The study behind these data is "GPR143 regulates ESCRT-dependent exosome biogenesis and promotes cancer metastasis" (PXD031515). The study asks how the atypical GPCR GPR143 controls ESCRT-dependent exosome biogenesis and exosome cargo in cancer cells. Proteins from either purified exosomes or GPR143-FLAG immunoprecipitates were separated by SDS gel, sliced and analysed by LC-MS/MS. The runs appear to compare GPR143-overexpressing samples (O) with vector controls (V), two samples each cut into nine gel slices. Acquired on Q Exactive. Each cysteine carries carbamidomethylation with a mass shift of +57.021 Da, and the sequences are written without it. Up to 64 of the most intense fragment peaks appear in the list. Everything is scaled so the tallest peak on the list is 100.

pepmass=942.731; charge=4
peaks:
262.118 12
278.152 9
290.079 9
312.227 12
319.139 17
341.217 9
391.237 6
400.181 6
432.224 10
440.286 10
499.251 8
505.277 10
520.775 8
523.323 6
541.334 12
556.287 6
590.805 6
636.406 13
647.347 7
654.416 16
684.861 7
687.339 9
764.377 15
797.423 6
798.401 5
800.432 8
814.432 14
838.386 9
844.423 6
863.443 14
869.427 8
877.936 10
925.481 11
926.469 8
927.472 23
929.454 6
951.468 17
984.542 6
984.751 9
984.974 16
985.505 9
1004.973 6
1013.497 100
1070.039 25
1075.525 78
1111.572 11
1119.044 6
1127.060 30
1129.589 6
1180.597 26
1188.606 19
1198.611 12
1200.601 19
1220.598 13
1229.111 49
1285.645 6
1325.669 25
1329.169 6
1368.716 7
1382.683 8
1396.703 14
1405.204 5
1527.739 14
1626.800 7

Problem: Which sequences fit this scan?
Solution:
- VLVQTLCEPASIGFNIGDVQVMAHLPDVCVNLMK (prob. 99%)

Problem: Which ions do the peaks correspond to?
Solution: 278.152 = y2 +MK, 391.237 = y3 +L, 505.277 = y4 +N, 764.377 = y6 +CV, 863.443 = y7 +V, 432.224 = y7++, 1075.525 = y9 +PD, 1188.606 = y10 +L, 1325.669 = y11 +H, 1396.703 = y12 +A, 1527.739 = y13 +M, 1626.800 = y14 +V, 877.936 = y15++ +Q, 927.472 = y16++ +V, 984.974 = y17++ +D, 1013.497 = y18++ +G, 1070.039 = y19++ +I, 1127.060 = y20++ +N, 1200.601 = y21++ +F, 1229.111 = y22++ +G, 1285.645 = y23++ +I, 1329.169 = y24++ +S, 312.227 = b3 +VLV, 440.286 = b4 +Q, 541.334 = b5 +T, 654.416 = b6 +L, 1111.572 = b10, 1198.611 = b11 +S, 1368.716 = b13 +IG, 869.427 = y15-NH3++, 1004.973 = y18-NH3++, 1220.598 = y22-NH3++, 523.323 = b5-H2O, 636.406 = b6-H2O, 797.423 = b7-NH3, 925.481 = b8-H2O, 926.469 = b8-NH3, 1180.597 = b11-H2O, 262.118 = internal-FN, 290.079 = internal-CE, 319.139 = internal-GFN, 341.217 = internal-LVQ, 400.181 = internal-NIGD

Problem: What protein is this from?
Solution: DNA-dependent protein kinase catalytic subunit (PRKDC, P78527), residues 1371 to 1404.

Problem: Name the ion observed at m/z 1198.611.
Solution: The identity of the m/z 1198.611 peak is b11: the first 11 residues (VLVQTLCEPAS), charge 1+.

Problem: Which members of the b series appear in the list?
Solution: b3, b4, b5, b6, b10, b11 and b13.

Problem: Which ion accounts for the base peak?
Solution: The annotation at m/z 1013.497 is y18++, which stands for the last 18 residues (GDVQVMAHLPDVCVNLMK), charge 2+.